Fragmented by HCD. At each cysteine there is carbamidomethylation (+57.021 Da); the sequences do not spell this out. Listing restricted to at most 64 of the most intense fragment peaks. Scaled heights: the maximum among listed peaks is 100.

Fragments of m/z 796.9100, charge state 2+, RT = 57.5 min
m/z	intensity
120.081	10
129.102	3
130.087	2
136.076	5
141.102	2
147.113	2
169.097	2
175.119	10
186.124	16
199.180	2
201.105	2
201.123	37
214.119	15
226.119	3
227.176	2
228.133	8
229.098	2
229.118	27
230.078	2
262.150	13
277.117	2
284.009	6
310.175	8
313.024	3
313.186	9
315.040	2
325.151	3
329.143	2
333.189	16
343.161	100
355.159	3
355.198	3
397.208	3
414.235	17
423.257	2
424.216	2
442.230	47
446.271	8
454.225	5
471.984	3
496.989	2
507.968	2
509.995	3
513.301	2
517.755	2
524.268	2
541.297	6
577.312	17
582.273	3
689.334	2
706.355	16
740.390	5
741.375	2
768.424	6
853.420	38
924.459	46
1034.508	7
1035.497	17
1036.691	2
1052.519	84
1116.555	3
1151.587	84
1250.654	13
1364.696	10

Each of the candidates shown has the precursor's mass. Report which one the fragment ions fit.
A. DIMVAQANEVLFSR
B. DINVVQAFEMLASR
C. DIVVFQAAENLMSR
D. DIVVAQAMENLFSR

Best fit: B
The b and y ions that match come to 4 for A, 17 for B, 4 for C and 4 for D.

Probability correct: 0.99
Fragment assignments:
343.161: b3
1151.587: y10
1052.519: y9
442.230: b4
924.459: y8
853.420: y7
201.123: a2
229.118: b2
1035.497: y9-17
577.312: y5
414.235: a4
186.124: internal NV-28
706.355: y6
333.189: y3
214.119: internal NV
262.150: y2
1250.654: y11
120.081: Imm-F
175.119: y1
1364.696: y12
313.186: internal NVV
228.133: internal IN
446.271: y4
1034.508: y9-18
541.297: b5
740.390: b7
454.225: y8-17^2
325.151: b3-18
513.301: a5
517.755: y9-18^2
524.268: b5-17
424.216: b4-18
277.117: internal FE
689.334: y6-17